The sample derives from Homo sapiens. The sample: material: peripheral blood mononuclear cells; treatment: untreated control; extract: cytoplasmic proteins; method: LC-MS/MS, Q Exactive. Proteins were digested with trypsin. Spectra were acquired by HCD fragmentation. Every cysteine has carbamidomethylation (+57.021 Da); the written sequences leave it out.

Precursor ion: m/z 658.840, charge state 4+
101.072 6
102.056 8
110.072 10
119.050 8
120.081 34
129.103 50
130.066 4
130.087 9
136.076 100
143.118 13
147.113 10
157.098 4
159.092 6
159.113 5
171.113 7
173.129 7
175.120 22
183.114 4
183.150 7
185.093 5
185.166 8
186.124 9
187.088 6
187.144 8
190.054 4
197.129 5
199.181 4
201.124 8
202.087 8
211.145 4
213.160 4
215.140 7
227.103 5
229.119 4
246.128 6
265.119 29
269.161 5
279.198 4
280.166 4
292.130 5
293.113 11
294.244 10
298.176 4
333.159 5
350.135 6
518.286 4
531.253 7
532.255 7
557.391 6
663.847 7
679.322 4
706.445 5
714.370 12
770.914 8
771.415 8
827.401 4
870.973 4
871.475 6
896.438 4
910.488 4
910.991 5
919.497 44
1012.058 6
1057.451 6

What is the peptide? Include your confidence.
YEGLM[Oxidation]GKPSILTYQYAEDLIRR
Confidence in the match: high

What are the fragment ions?
175.12 y1
557.39 y4
279.20 y4++
518.29 y8++
663.85 y10++
714.37 y11++
770.91 y12++
870.97 y14++
919.50 y15++
1012.06 y17++
293.11 b2
350.14 b3
910.49 y15-H2O++
910.99 y15-NH3++
265.12 a2
143.12 internal GL-CO
157.10 internal PS-CO
171.11 internal GL
173.13 internal SI-CO
183.11 internal SI-H2O
185.09 internal PS
186.12 internal GK
187.14 internal LT-CO
197.13 internal LT-H2O
201.12 internal SI
215.14 internal LT
229.12 internal DL
280.17 internal PSI-H2O
292.13 internal YQ
298.18 internal PSI
333.16 internal M[Oxidation]GK
101.07 immonium Q
102.06 immonium E
136.08 immonium Y
771.42 y12++ isotope
871.48 y14++ isotope

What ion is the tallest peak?
That's immonium Y at m/z 136.076, in other words the immonium ion of tyrosine.